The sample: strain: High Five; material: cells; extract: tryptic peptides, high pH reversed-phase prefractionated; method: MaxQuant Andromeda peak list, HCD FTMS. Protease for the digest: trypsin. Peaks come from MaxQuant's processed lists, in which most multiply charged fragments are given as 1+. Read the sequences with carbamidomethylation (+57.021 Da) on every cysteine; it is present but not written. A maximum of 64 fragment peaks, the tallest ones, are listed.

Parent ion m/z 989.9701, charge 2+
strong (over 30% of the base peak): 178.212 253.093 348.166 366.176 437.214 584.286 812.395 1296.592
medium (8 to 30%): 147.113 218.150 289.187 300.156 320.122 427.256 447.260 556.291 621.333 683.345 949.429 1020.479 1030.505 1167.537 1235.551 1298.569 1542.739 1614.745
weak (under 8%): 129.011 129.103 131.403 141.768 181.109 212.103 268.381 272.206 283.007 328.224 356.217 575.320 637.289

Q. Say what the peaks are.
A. y1 = 147.113, y2 = 218.150, y3 = 289.187, y5 = 447.260, y6 = 575.320, y9 = 949.429, y10 = 1020.479, y11 = 1167.537, y12 = 1296.592, y14 = 1542.739, b2 = 253.093, b3 = 366.176, b4 = 437.214, b5 = 584.286, b6 = 683.345, b7 = 812.395, b9 = 1030.505, b11^2 = 637.289, y1-18 = 129.103, b3-18 = 348.166, a5 = 556.291, int(DIA) = 300.156

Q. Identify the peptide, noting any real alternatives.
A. HDIAFVEFANEMQSAAAK - almost certain